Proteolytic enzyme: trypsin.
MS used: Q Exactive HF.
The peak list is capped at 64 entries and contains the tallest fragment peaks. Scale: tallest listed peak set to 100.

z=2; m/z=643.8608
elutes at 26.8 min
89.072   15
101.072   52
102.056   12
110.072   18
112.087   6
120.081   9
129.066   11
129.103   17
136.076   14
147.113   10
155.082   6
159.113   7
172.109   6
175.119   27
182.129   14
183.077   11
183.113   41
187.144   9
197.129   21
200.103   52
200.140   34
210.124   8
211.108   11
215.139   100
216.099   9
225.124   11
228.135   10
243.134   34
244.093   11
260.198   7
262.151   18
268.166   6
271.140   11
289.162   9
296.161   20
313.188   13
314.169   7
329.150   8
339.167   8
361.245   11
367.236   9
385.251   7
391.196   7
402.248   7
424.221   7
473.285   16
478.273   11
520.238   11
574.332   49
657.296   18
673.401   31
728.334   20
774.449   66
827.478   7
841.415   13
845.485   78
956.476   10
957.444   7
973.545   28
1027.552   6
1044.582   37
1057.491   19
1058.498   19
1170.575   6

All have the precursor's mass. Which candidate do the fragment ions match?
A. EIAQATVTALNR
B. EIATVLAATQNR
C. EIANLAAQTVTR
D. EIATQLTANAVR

Best fit: A
Matches (b and y ions) = 12 for A, 6 for B, 5 for C and 5 for D.

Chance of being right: 0.99
Fragment ions:
ion	m/z
y1	175.119
y2	289.162
y3	402.248
y4	473.285
y5	574.332
y6	673.401
y7	774.449
y8	845.485
y9	973.545
y10	1044.582
b2	243.134
b3	314.169
y8-H2O	827.478
y9-H2O 2+	478.273
y10-NH3	1027.552
b2-H2O	225.124
b3-H2O	296.161
b4-H2O	424.221
a1	102.056
a2	215.139
internal-AQ-CO	172.109
internal-AQ	200.103
internal-LN-CO	200.140
internal-LN	228.135
internal-AQA	271.140
internal-IAQ	313.188
imm Q	101.072
imm R-NH3	112.087